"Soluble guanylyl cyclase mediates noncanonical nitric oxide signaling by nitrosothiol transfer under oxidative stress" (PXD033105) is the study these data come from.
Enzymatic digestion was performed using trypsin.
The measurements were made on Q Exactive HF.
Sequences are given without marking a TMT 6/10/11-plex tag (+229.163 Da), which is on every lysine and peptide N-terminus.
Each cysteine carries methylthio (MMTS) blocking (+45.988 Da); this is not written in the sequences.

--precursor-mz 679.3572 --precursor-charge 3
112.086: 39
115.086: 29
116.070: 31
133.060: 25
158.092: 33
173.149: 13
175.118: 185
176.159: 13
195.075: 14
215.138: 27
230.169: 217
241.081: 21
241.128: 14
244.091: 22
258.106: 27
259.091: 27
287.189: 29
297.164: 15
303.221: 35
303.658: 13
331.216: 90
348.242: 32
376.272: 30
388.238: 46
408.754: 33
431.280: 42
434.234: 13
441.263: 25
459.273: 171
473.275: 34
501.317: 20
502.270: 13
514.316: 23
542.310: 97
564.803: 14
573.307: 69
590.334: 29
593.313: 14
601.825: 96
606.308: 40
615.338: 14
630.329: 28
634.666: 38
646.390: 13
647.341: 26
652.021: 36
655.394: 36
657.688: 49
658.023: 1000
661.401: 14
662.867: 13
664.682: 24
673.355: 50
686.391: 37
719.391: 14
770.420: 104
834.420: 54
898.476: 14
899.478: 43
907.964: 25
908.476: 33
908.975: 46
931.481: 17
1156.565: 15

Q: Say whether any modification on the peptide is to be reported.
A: Yep: oxidation on M3.

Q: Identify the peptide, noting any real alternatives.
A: TQM(+15.99)LDQEELLASTRR, probability 99%

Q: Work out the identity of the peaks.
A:
* 112.086 = R-NH3 immonium
* 158.092 = y1-NH3
* 175.118 = y1
* 230.169 = whole tag
* 303.221 = a1
* 331.216 = b1
* 408.754 = y7²⁺
* 431.280 = a2
* 441.263 = b2-H2O
* 459.273 = b2
* 473.275 = y8²⁺
* 502.270 = y4-NH3
* 542.310 = b3-CH4SO
* 573.307 = y5-NH3
* 590.334 = y5
* 593.313 = y10-NH3²⁺
* 601.825 = y10²⁺
* 606.308 = b3
* 655.394 = b4-CH4SO
* 658.023 = prec-CH4SO³⁺
* 673.355 = prec-H2O³⁺
* 686.391 = y6-NH3
* 719.391 = b4
* 770.420 = b5-CH4SO
* 834.420 = b5
* 898.476 = b6-CH4SO
* 931.481 = b14²⁺
* 1156.565 = b8-CH4SO